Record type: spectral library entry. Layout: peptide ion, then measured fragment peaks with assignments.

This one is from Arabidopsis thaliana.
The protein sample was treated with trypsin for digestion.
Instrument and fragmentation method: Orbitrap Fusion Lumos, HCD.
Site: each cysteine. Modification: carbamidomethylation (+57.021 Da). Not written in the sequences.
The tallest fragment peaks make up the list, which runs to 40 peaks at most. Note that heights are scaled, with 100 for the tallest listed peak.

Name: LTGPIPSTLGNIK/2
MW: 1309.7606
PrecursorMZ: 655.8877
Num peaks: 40
120.081 2
127.087 3 GP-CO internal
136.075 1
155.081 10 GP internal
178.237 1
183.149 6 PI-CO internal
187.144 6 a2
197.128 2 b2-H2O
211.144 4 PI internal
215.139 7 b2
240.170 8
249.159 2
254.150 3 b3-H2O
256.129 2 TGP internal
268.165 8 GPI internal
341.218 7 a4
351.202 3 b4-H2O
369.213 7 b4
375.239 3
415.242 13 y8²⁺
431.261 2 y4
436.291 1
437.275 2
454.302 8 a5
464.286 4 b5-H2O
482.297 6 b5
520.310 3 y10²⁺
544.344 2 y5
548.821 6 y11²⁺
599.345 3 y12²⁺
645.392 2 y6
646.882 3 p-H2O²⁺
683.372 2
732.424 3 y7
811.464 2 y8-H2O
829.476 100 y8
942.559 3 y9
1039.611 5 y10
1096.633 16 y11
1197.682 2 y12
Match probability: 0.99

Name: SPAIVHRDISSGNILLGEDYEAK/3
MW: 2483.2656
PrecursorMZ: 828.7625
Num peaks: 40
157.097 9 a2
185.092 11 b2
218.149 17 y2
256.129 37 b3
341.217 14 a4
369.213 17 b4
438.737 9 b8²⁺
468.281 11 b5
495.279 10 b9²⁺
510.255 18 y4
538.795 9 b10²⁺
610.822 8 b12²⁺
625.282 10 y5
653.847 7
667.844 94 b13²⁺
710.388 18
724.385 92 b14²⁺
754.324 9 y6
766.929 7
780.927 57 b15²⁺
806.866 8
811.346 100 y7
820.373 7
823.089 14 p-NH3³⁺
837.469 26 b16²⁺
924.429 94 y8
940.471 7 y17²⁺
988.014 10 b19²⁺
989.547 7 b9
1008.999 17 y18²⁺
1009.502 23 y18²⁺ 13C
1019.513 18
1037.513 85 y9
1058.536 36 y19²⁺
1115.075 11 y20²⁺
1133.555 8
1150.596 29 y10
1199.634 9
1317.677 11
1334.681 14 b13
Match probability: 0.99

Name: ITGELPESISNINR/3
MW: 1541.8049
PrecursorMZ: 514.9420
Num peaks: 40
159.077 7 TG internal
173.129 5
175.119 7 y1
187.072 5 GE internal
187.144 8 a2
199.108 56 PE-CO internal
199.180 5
215.139 21 b2
227.103 73 PE internal
227.174 4
243.134 18 EL internal
254.150 5 b3-H2O
270.109 5 TGE-H2O internal
272.161 4 b3
288.120 49 TGE internal
289.162 11 y2
296.125 11 PES-H2O internal
300.156 43 GEL internal
314.135 33 PES internal
328.224 8
355.198 5
356.182 8
373.209 15 a4
381.214 5
383.193 16 b4-H2O
399.225 10
401.204 91 b4
402.246 9 y3
409.209 10
427.220 7 LPES internal
468.283 4
469.268 8
486.294 18
496.278 13 b5-H2O
506.267 27 y9-H2O²⁺
603.323 81 y5
716.407 19 y6
803.439 100 y7
914.471 4 y8-H2O
932.482 33 y8
Match probability: 0.99

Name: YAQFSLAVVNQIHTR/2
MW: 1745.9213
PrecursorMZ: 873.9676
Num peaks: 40
178.237 35
199.107 10
204.086 10
258.144 10
346.207 10
363.165 33 b3
383.193 10
392.217 15
413.224 16 y3
464.249 27
482.260 22
510.234 10 b4
617.326 11
627.311 36
645.322 100
649.357 14
705.898 12
734.409 34
735.402 10
748.408 12 y13-NH3²⁺
765.087 11
768.410 29 y6
769.945 17
783.943 35
817.386 24
850.429 11
867.476 53 y7
965.455 24
966.545 53 y8
977.500 42
1037.581 81 y9
1090.587 12
1150.667 34 y10
1192.578 9
1237.697 56 y11
1254.638 23
1297.713 12
1306.621 20
1384.761 30 y12
1407.675 19
Match probability: 0.99

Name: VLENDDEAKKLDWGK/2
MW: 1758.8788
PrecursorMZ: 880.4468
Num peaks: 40
185.164 60 a2
204.134 32 y2
213.159 44 b2
342.202 12 b3
390.213 100 y3
474.146 8 ENDD internal
505.240 31 y4
571.271 14 b5
595.313 8 y10²⁺
618.324 28 y5
686.298 10 b6
709.848 42 y12²⁺
746.418 41 y6
765.366 28 y13-H2O²⁺
774.369 69 y13²⁺
778.882 11 b13²⁺
807.396 7 b14²⁺
815.340 7 b7
816.398 20
822.403 8 y14-NH3²⁺
830.911 49 y14²⁺
836.407 7
842.507 9
871.441 62 p-H2O²⁺
871.938 88 p-NH3²⁺
874.513 22 y7
945.549 25 y8
1074.592 25 y9
1142.565 18 b10
1158.528 9
1189.618 30 y10
1255.650 16 b11
1304.644 22 y11
1353.656 7 b12-NH3
1370.675 70 b12
1401.649 9 y12-NH3
1418.687 29 y12
1529.726 10 y13-H2O
1547.729 28 y13
1556.755 11 b13
Match probability: 0.99